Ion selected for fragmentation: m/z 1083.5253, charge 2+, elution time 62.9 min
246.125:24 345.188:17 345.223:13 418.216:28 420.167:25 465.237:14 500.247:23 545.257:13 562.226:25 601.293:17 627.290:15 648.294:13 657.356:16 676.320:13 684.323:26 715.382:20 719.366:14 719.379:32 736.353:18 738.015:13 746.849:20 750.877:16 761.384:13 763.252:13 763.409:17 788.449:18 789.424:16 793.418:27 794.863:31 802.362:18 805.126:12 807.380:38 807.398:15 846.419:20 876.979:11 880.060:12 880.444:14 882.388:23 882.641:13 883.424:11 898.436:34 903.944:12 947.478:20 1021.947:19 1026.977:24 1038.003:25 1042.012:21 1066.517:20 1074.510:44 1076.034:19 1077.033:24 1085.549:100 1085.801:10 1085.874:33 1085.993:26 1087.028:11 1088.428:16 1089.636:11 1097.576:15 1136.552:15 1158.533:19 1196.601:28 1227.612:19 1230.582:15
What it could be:
1. LC[Carbamidomethyl]SISLSHINAYAC[Carbamidomethyl]LVC[Carbamidomethyl]GK | strong, 90%
Chemical formula: C92H152N26O28S3
Monoisotopic mass: 2165.0432 Da
Error: -3.3 ppm
Share of listed intensity explained: 22%
Species: Homo sapiens
Observed mass: 2165.036 Da
Peak assignments: 246.125 = a2, 736.353 = y6, 746.849 = y13++, 761.384 = b7, 794.863 = y14-NH3++, 807.380 = y7, 880.444 = b8-H2O, 898.436 = b8, 1026.977 = y18++, 1074.510 = precursor-H2O++, 1196.601 = b11

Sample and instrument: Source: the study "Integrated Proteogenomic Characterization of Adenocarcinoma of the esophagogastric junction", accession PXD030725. The analysed material came from Homo sapiens. Experimental condition: material: esophagogastric junction tissue. The digestion used trypsin. These spectra were measured on autoflex.